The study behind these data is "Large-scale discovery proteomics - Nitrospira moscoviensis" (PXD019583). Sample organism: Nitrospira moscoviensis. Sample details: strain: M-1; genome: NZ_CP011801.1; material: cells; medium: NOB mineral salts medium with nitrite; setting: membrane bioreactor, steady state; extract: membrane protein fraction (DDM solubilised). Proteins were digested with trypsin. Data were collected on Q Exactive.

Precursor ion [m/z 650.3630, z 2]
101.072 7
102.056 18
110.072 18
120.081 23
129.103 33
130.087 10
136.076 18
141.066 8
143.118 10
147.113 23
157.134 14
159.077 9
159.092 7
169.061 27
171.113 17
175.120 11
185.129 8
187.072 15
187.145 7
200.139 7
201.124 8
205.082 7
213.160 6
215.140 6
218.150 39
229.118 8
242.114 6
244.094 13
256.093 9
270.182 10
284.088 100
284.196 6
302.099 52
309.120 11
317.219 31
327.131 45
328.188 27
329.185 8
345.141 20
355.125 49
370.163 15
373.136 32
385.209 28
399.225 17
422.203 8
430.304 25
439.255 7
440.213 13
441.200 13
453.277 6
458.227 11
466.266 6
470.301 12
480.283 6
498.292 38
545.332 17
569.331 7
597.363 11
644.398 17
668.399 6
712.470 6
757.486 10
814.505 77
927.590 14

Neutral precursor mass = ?
By the relation M = (m/z − 1.00728) × 2, M is 1298.711 Da.

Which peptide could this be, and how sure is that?
EGDAIGLVDLVAK (firm)

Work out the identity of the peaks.
147.113 -> y1 +K; 218.150 -> y2 +A; 317.219 -> y3 +V; 430.304 -> y4 +L; 545.332 -> y5 +D; 644.398 -> y6 +V; 757.486 -> y7 +L; 814.505 -> y8 +G; 927.590 -> y9 +I; 187.072 -> b2 +EG; 302.099 -> b3 +D; 373.136 -> b4 +A; 129.103 -> y1-H2O; 130.087 -> y1-NH3; 200.139 -> y2-H2O; 201.124 -> y2-NH3; 169.061 -> b2-H2O; 284.088 -> b3-H2O; 355.125 -> b4-H2O; 102.056 -> a1; 159.077 -> a2; 345.141 -> a4; 143.118 -> IG-CO internal; 157.134 -> AI-CO internal; 171.113 -> IG internal; 185.129 -> AI internal; 213.160 -> LV internal; 229.118 -> DL internal; 244.094 -> GDA internal; 270.182 -> GLV internal; 284.196 -> IGL internal; 328.188 -> LVD internal; 385.209 -> GLVD internal; 399.225 -> DLVA internal

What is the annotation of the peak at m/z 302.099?
Ion: b3. m/z: 302.099. Corresponds to the first 3 residues (EGD), charge 1+.

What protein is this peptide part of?
Tyrosine--tRNA ligase (tyrS, A0A0K2GCB0), residues 334 to 346.

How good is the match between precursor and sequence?
Calc. m/z 650.3614, error +2.5 ppm.

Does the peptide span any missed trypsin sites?
None.